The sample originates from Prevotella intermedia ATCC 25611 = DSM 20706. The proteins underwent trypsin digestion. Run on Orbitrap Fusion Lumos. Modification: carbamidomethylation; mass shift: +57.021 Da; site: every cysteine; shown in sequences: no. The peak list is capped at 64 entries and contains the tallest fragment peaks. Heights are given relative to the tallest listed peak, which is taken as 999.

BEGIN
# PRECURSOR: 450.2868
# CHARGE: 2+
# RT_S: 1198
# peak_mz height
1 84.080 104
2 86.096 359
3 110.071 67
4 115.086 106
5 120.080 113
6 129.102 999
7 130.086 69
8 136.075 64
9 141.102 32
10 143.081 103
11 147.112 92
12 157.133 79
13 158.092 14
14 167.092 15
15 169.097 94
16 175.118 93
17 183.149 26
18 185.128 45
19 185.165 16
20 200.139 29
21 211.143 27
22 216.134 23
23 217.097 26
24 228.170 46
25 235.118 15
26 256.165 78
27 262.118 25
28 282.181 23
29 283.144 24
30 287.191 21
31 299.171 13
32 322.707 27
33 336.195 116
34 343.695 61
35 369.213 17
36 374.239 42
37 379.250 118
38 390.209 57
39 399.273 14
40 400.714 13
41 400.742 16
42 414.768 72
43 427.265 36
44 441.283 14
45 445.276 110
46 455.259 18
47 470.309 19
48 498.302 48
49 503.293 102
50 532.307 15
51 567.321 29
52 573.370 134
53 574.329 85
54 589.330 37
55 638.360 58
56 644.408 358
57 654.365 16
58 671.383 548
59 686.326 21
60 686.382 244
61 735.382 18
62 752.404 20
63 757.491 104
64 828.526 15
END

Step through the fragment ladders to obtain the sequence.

Since the precursor at m/z 450.2868 has charge 2+, its neutral mass is 898.559 Da.

y fragments, read from the C-terminus, starting with one water and one proton (19.018):
y1 147.112: +128.094 = K
y? 374.239: +227.127 = a gap consistent with A + R, or L/I + N, or Q + V
y? 445.276: +71.037 = A
y? 573.370: +128.094 = K
y? 644.408: +71.038 = A
y? 757.491: +113.083 = L/I
y? 828.526: +71.035 = A
From the final y ion to the whole peptide (MH+): 71.04 = A

b ladder (N-terminus first), start = proton (1.007):
b2 143.081: +142.074 = maybe A + A
b3 256.165: +113.084 = L/I

Combined: AALAKA<gap 227.127>K. These steps give only the mass of each gap. L stands for leucine or isoleucine, which have the same mass.

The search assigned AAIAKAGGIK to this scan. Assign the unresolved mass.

GGI weighs 227.127, for the gap of 227.127.
Total: 898.560 Da calculated, 898.559 Da from the precursor.

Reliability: high, 99%
Assigned peaks:
- y1 +K, 147.112
- y4 +GGI, 374.239
- y5 +A, 445.276
- y6 +K, 573.370
- y6(2+), 287.191
- y7 +A, 644.408
- y7(2+), 322.707
- y8 +I, 757.491
- y8(2+), 379.250
- y9 +A, 828.526
- y9(2+), 414.768
- b2 +AA, 143.081
- b3 +I, 256.165
- y1-H2O, 129.102
- y1-NH3, 130.086
- a2, 115.086
- a3, 228.170
- p-H2O(2+), 441.283
- int(AGGI), 299.171
- K-NH3 immonium, 84.080
- L/I immonium, 86.096
Further peaks fit a co-eluting peptide: VKPALSAGR [z=2] - y1 175.118, y4 390.209, y5 503.293, y6 574.329, y7 671.383